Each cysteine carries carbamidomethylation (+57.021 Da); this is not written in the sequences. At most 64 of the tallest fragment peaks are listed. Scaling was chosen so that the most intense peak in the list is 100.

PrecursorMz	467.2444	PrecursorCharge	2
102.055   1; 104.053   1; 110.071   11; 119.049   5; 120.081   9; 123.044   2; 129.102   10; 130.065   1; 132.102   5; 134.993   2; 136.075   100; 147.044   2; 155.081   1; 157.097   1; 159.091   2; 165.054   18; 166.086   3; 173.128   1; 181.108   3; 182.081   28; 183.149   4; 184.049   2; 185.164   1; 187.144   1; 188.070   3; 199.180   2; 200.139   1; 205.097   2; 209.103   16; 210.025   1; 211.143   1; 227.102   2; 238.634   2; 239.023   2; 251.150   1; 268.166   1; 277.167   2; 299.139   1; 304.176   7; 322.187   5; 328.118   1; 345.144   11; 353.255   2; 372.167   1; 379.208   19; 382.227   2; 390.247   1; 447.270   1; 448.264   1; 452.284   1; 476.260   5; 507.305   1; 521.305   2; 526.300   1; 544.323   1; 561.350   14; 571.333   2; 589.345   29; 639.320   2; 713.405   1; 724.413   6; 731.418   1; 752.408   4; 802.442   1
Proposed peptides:
* HALGPIYY (99%)
Mods: none
Elemental formula: C46H64N10O11
Monoisotopic mass: 932.4756 Da
Precursor mass error: -1.5 ppm
Explained intensity: 72%
Cleavages seen: 6 of 7
Explained peaks: H immonium 110.07; Y immonium 136.08; internal GP 155.08; a2 181.11; y1 182.08; internal PI-CO 183.15; b2 209.10; internal PI 211.14; b5++ 238.63; internal LGP 268.17; b3-H2O 304.18; b3 322.19; y2 345.14; b4 379.21; a5 448.26; b5 476.26; a6 561.35; b6-H2O 571.33; b6 589.35; a7 724.41; b7 752.41

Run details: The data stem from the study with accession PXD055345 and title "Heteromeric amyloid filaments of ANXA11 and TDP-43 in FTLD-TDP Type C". Sample species: Homo sapiens. The sample: material: prefrontal cortex, sarkosyl-insoluble filament extract; clinical group: FTLD-TDP type C; extract: sarkosyl-insoluble, chymotrypsin digest; fraction: 4. Protease used: chymotrypsin. Spectra from Q Exactive Plus, fragmentation method HCD.